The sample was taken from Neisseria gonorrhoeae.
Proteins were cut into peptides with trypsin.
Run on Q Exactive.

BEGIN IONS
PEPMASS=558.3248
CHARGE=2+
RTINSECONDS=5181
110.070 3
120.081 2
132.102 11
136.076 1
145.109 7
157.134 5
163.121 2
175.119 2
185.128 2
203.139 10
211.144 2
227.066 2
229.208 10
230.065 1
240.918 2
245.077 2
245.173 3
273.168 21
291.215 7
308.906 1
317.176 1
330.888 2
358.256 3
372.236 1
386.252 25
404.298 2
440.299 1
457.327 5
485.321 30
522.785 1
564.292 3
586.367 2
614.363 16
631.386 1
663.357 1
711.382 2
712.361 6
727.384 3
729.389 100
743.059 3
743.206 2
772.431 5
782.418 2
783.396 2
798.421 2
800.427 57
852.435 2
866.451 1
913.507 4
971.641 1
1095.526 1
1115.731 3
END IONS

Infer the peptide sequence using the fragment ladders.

The 2+ precursor ion, m/z 558.3248, has neutral mass 1114.635 Da.

The b ladder begins at 1.007 (a proton) and is read from the N-terminus:
b1 273.168: +272.161 = Q with the terminal +144.10
b2 386.252: +113.084 = L/I
b3 485.321: +99.069 = V
b4 614.363: +129.042 = E
b5 729.389: +115.026 = D
b6 800.427: +71.038 = A
b7 913.507: +113.080 = L/I
From the last b ion up to MH+ less water: 184.12 = a gap (could be A + L/I, in either order)

What the steps support is (itraq4)-QLVEDAL[184.12 Da]; they leave the rest open. Mass does not tell L from I, so L stands for either.

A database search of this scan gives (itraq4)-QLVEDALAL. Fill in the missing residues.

184.12 Da is AL, whose residues add up to 184.121.
Total: 1114.636 Da calculated, 1114.635 Da from the precursor.

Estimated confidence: 99%
Marked peaks:
y1+ 132.102
intact tag 145.109
y2-H2O+ 185.128
y2+ 203.139
internal ED-H2O 227.066
internal ED 245.077
a1+ 245.173
b1+ 273.168
a2+ 358.256
b2+ 386.252
a3+ 457.327
b3+ 485.321
a4+ 586.367
b4+ 614.363
b5-H2O+ 711.382
b5-NH3+ 712.361
b5+ 729.389
a6+ 772.431
b6-H2O+ 782.418
b6-NH3+ 783.396
b6+ 800.427
b7+ 913.507